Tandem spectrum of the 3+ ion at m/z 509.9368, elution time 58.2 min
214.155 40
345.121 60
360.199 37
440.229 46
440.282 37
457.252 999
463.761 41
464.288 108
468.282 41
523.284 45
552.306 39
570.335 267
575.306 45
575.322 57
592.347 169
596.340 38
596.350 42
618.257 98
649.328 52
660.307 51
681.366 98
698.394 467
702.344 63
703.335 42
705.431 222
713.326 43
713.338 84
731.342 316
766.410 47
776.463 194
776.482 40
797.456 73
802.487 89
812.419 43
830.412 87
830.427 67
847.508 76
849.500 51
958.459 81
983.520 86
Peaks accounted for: 345.121 (b4-H2O); 360.199 (y3); 440.229 (y4-NH3); 457.252 (y4); 468.282 (internal PTGLV); 570.335 (y5); 596.340 (internal PTGLVQ); 618.257 (b7); 681.366 (y6-NH3); 698.394 (y6); 713.326 (b8-H2O); 731.342 (b8); 766.410 (b9-CH4SO); 797.456 (y7); 830.412 (b9); 958.459 (b10)
Peptide matches: {"AGSM[+15.9949]PTGLVQIPNAR": "90%"}
Calculated mass: 1526.7875 Da | Precursor error: +0.7 ppm | Matched intensity: 61% | Cleavages seen: 6 of 14 | Protein: Virion protein (A0A6M4B7P5) | Observed mass: 1526.789 Da | Residues whose order the peaks leave open: A1-G7, N13-R15

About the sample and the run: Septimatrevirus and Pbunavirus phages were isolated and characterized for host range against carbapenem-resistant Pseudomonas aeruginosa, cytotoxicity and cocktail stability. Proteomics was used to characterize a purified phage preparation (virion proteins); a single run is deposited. Peptides were produced with trypsin as the protease. The mass spectrometer was timsTOF HT.